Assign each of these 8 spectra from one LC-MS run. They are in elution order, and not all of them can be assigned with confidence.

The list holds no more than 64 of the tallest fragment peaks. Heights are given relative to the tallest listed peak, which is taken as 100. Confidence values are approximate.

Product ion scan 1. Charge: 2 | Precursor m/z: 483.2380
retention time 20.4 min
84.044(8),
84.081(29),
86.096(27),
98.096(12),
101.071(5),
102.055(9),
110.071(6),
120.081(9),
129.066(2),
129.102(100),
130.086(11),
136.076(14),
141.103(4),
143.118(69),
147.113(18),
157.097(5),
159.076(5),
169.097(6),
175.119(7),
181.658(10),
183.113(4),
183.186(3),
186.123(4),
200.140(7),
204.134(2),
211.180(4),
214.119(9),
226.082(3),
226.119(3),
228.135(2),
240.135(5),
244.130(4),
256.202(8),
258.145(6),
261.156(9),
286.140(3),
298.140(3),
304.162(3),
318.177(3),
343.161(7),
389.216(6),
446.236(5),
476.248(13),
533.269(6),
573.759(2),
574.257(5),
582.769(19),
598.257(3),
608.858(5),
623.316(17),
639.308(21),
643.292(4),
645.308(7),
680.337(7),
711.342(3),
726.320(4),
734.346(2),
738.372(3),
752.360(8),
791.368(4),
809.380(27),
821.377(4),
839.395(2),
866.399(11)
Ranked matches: {"[+57.0215]-VGEFSGANK": "70%"}
Interpreted peaks: {"147.113": "y1", "261.156": "y2", "389.216": "y4", "476.248": "y5", "623.316": "y6", "752.360": "y7", "809.380": "y8", "157.097": "b1", "214.119": "b2", "343.161": "b3", "130.086": "y1-NH3", "244.130": "y2-NH3", "734.346": "y7-H2O", "791.368": "y8-H2O", "129.102": "a1", "186.123": "a2", "84.044": "imm(E-H2O)", "84.081": "imm(K-NH3)", "102.055": "imm(E)", "120.081": "imm(F)"}

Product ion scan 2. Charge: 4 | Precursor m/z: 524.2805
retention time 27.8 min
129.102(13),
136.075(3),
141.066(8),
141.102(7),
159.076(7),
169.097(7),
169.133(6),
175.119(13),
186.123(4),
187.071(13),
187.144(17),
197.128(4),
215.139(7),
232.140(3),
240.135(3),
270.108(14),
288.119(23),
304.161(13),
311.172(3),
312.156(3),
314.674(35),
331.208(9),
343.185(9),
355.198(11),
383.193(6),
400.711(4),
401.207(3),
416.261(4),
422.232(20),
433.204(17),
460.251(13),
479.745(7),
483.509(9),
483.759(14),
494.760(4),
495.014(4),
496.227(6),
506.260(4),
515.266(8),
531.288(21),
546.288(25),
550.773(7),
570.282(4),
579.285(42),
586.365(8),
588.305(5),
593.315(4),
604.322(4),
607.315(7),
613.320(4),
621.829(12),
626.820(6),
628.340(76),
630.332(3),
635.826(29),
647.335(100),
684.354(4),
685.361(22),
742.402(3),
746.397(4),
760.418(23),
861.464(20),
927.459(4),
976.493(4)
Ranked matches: {"ASKPM[+15.9949]KPAASD[+57.0215]LPVPAEGVR": "15%", "ASK[+57.0215]PM[+15.9949]KPAASDLPVPAEGVR": "5%", "ASKPM[+15.9949]K[+57.0215]PAASDLPVPAEGVR": "5%"}
Too few site-determining ions to place the modification firmly.
Interpreted peaks for the leading candidate: {"175.119": "y1", "331.208": "y3", "460.251": "y4", "531.288": "y5", "628.340": "y6", "314.674": "y6 2+", "159.076": "b2", "579.285": "b11 2+", "635.826": "b12 2+", "684.354": "b13 2+", "141.066": "b2-H2O", "570.282": "b11-H2O 2+", "626.820": "b12-H2O 2+", "240.135": "internal PAA", "383.193": "internal D[+57.0215]LP"}

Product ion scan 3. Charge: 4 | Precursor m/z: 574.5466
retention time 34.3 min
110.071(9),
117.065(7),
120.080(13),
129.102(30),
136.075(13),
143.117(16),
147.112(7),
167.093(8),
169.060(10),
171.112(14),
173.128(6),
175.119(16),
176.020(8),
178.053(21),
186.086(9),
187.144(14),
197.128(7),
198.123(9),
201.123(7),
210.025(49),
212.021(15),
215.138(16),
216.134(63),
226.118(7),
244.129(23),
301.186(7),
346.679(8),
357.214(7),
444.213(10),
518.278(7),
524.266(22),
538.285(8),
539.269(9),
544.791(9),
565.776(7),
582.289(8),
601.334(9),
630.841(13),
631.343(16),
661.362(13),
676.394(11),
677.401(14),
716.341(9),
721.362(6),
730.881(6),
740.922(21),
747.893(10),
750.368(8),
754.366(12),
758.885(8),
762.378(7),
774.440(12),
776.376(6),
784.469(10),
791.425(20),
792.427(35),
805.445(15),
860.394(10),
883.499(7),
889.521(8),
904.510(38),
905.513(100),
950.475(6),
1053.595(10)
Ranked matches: {"QKHSQAVE[+57.0215]ELADQLEQTKR": "20%", "QKHSQAVEE[+57.0215]LADQLEQTKR": "20%"}
Too few site-determining ions to place the modification firmly.
Interpreted peaks for the leading candidate: {"175.119": "y1", "661.362": "y5", "774.440": "y6", "544.791": "y9 2+", "601.334": "y10 2+", "758.885": "y12 2+", "750.368": "y12-NH3 2+", "120.080": "b2-H2O 2+", "762.378": "b7-NH3", "110.071": "imm(H)"}

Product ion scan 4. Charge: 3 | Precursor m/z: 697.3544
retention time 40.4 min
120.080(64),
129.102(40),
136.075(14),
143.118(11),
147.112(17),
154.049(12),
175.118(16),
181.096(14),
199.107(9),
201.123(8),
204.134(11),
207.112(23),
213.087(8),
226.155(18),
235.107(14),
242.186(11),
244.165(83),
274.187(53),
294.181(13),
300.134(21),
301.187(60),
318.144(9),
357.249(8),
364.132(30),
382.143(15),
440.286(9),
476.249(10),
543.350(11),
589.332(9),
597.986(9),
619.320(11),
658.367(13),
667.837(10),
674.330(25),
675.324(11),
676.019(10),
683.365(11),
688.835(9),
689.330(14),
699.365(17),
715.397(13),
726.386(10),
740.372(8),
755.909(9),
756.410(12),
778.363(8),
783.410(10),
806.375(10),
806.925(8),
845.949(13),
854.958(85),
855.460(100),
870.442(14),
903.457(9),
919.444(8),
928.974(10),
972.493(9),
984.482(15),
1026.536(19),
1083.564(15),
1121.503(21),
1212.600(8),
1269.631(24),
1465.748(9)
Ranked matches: {"FSM[+15.9949]PTLKGEGPDVD[+57.0215]VSLPK": "60%", "FSM[+15.9949]PTLKGEGPD[+57.0215]VDVSLPK": "15%"}
Too few site-determining ions to place the modification firmly.
Interpreted peaks for the leading candidate: {"147.112": "y1", "244.165": "y2", "357.249": "y3", "543.350": "y5", "715.397": "y6", "1026.536": "y9", "1083.564": "y10", "1212.600": "y11", "1269.631": "y12", "699.365": "y13 2+", "755.909": "y14 2+", "854.958": "y16 2+", "619.320": "y17 3+", "235.107": "b2", "382.143": "b3", "129.102": "y1-H2O", "226.155": "y2-H2O", "845.949": "y16-H2O 2+", "318.144": "b3-CH4SO", "364.132": "b3-H2O", "207.112": "a2", "676.019": "precursor-CH4SO 3+", "181.096": "internal PT-H2O", "199.107": "internal PT", "201.123": "internal SL", "213.087": "internal PD", "242.186": "internal LK", "440.286": "internal PTLK", "120.080": "imm(F)", "756.410": "y14 2+ 13C", "855.460": "y16 2+ 13C"}

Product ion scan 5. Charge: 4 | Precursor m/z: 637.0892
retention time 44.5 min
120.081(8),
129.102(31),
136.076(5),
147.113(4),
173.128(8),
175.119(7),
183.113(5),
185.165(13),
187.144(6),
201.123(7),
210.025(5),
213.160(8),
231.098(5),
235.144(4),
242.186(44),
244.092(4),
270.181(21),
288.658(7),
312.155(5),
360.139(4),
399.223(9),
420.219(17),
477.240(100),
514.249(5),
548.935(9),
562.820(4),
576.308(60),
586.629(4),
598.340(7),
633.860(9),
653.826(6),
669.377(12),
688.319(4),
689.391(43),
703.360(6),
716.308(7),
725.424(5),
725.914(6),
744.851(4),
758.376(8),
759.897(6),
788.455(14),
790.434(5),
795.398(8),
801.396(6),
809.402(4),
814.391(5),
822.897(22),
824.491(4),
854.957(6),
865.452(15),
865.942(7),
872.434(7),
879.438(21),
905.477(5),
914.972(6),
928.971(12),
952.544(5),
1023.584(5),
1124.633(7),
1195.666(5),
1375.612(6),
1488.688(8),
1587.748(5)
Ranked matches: {"[+57.0215]-VLEDSDLKKSDIDEIVLVGGSTR": "65%", "VLE[+57.0215]DSDLKKSDIDEIVLVGGSTR": "5%"}
Too few site-determining ions to place the modification firmly.
Interpreted peaks for the leading candidate: {"175.119": "y1", "420.219": "y4", "477.240": "y5", "576.308": "y6", "288.658": "y6 2+", "689.391": "y7", "788.455": "y8", "270.181": "b2", "399.223": "b3", "514.249": "b4", "716.308": "b6", "758.376": "b13 2+", "822.897": "b14 2+", "548.935": "b14 3+", "879.438": "b15 2+", "586.629": "b15 3+", "928.971": "b16 2+", "814.391": "b14-NH3 2+", "129.102": "a1", "242.186": "a2", "185.165": "internal IV-CO", "213.160": "internal IV"}

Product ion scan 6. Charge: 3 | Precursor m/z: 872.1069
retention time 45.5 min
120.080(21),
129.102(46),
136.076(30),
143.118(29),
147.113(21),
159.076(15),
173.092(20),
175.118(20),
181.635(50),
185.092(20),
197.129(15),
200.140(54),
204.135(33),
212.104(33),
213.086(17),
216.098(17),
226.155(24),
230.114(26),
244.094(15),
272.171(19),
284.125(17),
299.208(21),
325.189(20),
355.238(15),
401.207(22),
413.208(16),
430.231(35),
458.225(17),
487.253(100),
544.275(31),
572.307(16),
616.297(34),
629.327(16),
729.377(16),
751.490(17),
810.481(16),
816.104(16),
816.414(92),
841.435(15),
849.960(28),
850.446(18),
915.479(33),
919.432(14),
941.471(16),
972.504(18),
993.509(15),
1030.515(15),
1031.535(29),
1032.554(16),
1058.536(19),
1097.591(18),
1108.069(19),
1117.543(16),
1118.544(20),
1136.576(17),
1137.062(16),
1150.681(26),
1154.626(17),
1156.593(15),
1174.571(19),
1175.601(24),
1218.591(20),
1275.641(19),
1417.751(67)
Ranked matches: {"[+57.0215]-ATIDVSGPKLDIETSDVSLEGPEGK": "70%"}
Interpreted peaks: {"147.113": "y1", "204.135": "y2", "430.231": "y4", "487.253": "y5", "616.297": "y6", "729.377": "y7", "816.414": "y8", "915.479": "y9", "1030.515": "y10", "1117.543": "y11", "1218.591": "y12", "1136.576": "y22 2+", "230.114": "b2", "458.225": "b4", "1154.626": "b11", "129.102": "y1-H2O", "413.208": "y4-NH3", "212.104": "b2-H2O", "325.189": "b3-H2O", "284.125": "internal EGP", "1118.544": "y11 13C"}

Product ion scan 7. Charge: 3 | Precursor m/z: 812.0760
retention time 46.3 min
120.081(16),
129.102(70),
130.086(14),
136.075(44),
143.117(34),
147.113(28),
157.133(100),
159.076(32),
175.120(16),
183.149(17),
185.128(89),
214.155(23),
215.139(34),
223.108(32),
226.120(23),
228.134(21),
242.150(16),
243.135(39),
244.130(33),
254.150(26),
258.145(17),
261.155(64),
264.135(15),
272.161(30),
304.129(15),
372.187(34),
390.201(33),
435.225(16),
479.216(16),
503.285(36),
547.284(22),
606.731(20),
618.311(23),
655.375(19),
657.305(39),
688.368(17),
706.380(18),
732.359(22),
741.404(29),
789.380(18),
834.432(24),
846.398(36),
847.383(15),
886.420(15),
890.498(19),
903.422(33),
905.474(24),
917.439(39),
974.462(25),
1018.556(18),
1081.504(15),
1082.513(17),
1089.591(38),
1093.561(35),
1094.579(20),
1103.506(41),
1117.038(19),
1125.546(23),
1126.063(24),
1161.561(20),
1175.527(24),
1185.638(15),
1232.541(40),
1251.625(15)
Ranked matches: {"LASYLDKVQALEE[+57.0215]ANNDLENK": "70%"}
Interpreted peaks: {"147.113": "y1", "261.155": "y2", "390.201": "y3", "503.285": "y4", "618.311": "y5", "732.359": "y6", "846.398": "y7", "917.439": "y8", "1103.506": "y9", "1232.541": "y10", "1125.546": "y19 2+", "185.128": "b2", "272.161": "b3", "435.225": "b4", "890.498": "b8", "1018.556": "b9", "1089.591": "b10", "129.102": "y1-H2O", "130.086": "y1-NH3", "244.130": "y2-NH3", "372.187": "y3-H2O", "243.135": "y4-H2O 2+", "1117.038": "y19-NH3 2+", "254.150": "b3-H2O", "1185.638": "b11-NH3", "157.133": "a2", "159.076": "internal AS", "228.134": "internal VQ", "479.216": "internal SYLD", "136.075": "imm(Y)"}

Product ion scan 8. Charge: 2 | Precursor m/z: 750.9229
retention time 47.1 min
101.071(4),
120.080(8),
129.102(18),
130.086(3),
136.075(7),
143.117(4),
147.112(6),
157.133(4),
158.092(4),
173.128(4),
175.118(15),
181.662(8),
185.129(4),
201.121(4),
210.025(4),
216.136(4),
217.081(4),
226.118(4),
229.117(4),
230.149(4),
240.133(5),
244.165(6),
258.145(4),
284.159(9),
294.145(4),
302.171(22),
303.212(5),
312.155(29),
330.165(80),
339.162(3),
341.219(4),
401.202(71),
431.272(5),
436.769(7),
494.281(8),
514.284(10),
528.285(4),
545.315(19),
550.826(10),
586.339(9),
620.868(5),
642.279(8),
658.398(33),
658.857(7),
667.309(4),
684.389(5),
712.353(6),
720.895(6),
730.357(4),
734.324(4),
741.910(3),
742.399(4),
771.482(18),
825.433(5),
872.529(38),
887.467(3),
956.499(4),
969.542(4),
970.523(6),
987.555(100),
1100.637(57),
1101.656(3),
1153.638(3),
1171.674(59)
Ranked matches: {"[+27.9949]-TSIAIDTIINQKR": "85%"}
Monoisotopic mass: 1499.8308 Da
Bond coverage: 11 of 12
Taxon: Mus musculus
Interpreted peaks: {"175.118": "y1", "303.212": "y2", "431.272": "y3", "545.315": "y4", "658.398": "y5", "771.482": "y6", "872.529": "y7", "436.769": "y7 2+", "987.555": "y8", "494.281": "y8 2+", "1100.637": "y9", "550.826": "y9 2+", "1171.674": "y10", "586.339": "y10 2+", "217.081": "b2", "330.165": "b3", "401.202": "b4", "514.284": "b5", "730.357": "b7", "158.092": "y1-NH3", "528.285": "y4-NH3", "969.542": "y8-H2O", "970.523": "y8-NH3", "312.155": "b3-H2O", "712.353": "b7-H2O", "825.433": "b8-H2O", "302.171": "a3", "741.910": "precursor-H2O 2+", "742.399": "precursor-NH3 2+", "157.133": "internal IA-CO", "173.128": "internal SI-CO", "185.129": "internal IA", "201.121": "internal SI", "229.117": "internal ID", "341.219": "internal IIN", "101.071": "imm(Q)"}

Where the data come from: Species: Mus musculus. Conditions of this sample: material: keratinocytes; genotype: Cre-inducible TurboID-MAP3K1 transgenic. enzyme=trypsin. Fragmentation by HCD; spectra measured on Orbitrap Eclipse.